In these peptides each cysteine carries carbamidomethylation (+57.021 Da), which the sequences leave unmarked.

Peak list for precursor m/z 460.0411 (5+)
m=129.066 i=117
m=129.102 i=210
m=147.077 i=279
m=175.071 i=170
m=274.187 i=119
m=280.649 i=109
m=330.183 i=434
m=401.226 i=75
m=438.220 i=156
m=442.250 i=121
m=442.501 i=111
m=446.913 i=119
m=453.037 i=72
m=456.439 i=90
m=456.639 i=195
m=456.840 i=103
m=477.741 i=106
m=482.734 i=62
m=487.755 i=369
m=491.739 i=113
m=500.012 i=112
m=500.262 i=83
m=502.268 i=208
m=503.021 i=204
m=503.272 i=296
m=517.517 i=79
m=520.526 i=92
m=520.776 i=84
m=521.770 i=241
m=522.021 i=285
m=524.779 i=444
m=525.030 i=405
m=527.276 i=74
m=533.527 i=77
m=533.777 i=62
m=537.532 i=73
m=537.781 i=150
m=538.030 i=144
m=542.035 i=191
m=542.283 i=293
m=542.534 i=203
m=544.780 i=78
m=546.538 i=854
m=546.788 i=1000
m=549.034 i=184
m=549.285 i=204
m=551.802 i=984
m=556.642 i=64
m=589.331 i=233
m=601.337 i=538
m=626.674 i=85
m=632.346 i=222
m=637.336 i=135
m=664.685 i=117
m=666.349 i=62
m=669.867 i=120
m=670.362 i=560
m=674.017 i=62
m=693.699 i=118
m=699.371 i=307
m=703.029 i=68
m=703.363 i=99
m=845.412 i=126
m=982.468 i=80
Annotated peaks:
274.187: y_2
330.183: y_5++
438.220: y_7++
487.755: y_8++
551.802: y_9++
601.337: y_10++
401.226: y_10+++
669.867: y_11++
446.913: y_11+++
589.331: y_15+++
632.346: y_16+++
670.362: y_17+++
699.371: y_18+++
456.439: p-H2O^5
456.639: p-NH3^5
542.283: int. NRDR
456.840: p-NH3^5 isotope
First choice: [Acetyl]-ASSNEARVTHVKVSENRDRV
Confidence: firm
Could also be: none
Precursor error: +0.5 ppm | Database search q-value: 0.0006 | From protein: Uncharacterized protein LOC113496134 (LOC113496134, A0A7E5VRY9) | Organism: Trichoplusia ni | Observed mass: 2295.169 Da

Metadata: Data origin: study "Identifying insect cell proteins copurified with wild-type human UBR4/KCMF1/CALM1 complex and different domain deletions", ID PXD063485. Organism: Trichoplusia ni. Sample details: strain: High Five cells; material: purified recombinant human UBR4/KCMF1/CALM1 complex with copurified insect proteins; extract: HisTrap affinity and size-exclusion purification. Digestion protease: Asp-N. Tandem mass spectra were obtained on Orbitrap Exploris 480 by means of HCD fragmentation.